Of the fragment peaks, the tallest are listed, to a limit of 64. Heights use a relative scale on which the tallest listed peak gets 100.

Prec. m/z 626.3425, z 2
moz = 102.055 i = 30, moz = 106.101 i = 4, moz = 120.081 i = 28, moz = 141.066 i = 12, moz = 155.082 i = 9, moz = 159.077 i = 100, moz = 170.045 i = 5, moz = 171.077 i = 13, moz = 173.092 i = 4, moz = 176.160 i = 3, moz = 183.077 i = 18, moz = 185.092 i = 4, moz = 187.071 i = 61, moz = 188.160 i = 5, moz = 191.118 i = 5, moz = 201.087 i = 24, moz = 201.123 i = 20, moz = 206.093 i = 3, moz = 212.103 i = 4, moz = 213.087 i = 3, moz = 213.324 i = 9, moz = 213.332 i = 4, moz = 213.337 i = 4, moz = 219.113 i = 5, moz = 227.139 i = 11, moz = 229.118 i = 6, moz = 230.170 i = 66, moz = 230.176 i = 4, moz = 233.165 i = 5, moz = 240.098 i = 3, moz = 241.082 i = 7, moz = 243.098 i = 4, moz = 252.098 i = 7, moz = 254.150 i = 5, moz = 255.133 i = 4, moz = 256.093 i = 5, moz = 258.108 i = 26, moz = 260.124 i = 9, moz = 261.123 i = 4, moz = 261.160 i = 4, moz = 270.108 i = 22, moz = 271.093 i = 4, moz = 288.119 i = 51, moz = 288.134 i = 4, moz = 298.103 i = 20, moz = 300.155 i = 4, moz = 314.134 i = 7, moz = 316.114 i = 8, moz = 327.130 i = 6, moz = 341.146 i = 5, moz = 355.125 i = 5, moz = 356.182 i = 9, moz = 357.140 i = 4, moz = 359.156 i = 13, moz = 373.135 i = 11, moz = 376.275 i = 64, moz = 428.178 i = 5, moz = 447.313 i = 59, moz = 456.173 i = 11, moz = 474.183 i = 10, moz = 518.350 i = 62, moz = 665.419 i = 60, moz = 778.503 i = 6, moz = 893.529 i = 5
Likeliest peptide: TGEADIFAAK(+229.16) (near certain)
Molecular formula: C53[13C]4H91N12[15N]O18
Error: -0.4 ppm
Protein: Large ribosomal subunit protein eL6 (RpL6, Q9V9W3)
Location: 198-207
Taxon: Drosophila melanogaster
Observed mass: 1250.670 Da
Peak identities: 159.077 b2; 230.170 cleaved tag; 376.275 y1; 518.350 y3; 187.071 internal GE; 665.419 y4; 447.313 y2; 288.119 b3; 102.055 Imm-E; 120.081 Imm-F; 258.108 internal GEA; 201.087 internal EA; 270.108 b3-H2O; 201.123 internal DI-CO; 298.103 internal EAD-H2O; 183.077 internal EA-H2O; 359.156 b4; 141.066 b2-H2O; 456.173 b5-H2O; 373.135 internal GEAD; 474.183 b5; 260.124 a3; 316.114 internal EAD; 778.503 y5; 229.118 internal DI; 191.118 internal FA-CO; 233.165 internal IF-CO; 219.113 internal FA; 341.146 b4-H2O; 893.529 y6; 300.155 internal ADI; 173.092 internal EA-CO; 261.160 internal IF; 240.098 internal GEA-H2O

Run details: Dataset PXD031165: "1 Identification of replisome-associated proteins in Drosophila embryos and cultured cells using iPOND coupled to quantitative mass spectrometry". Sample source (organism): Drosophila melanogaster. Experimental condition: material: whole embryos; time: 3-5 h after egg laying (post-MZT); extract: iPOND streptavidin pull-down of EdU-labelled nascent chromatin; multiplexed conditions: EdU pulse and thymidine chase replicates. Cleaved with trypsin. Fragmentation type: HCD.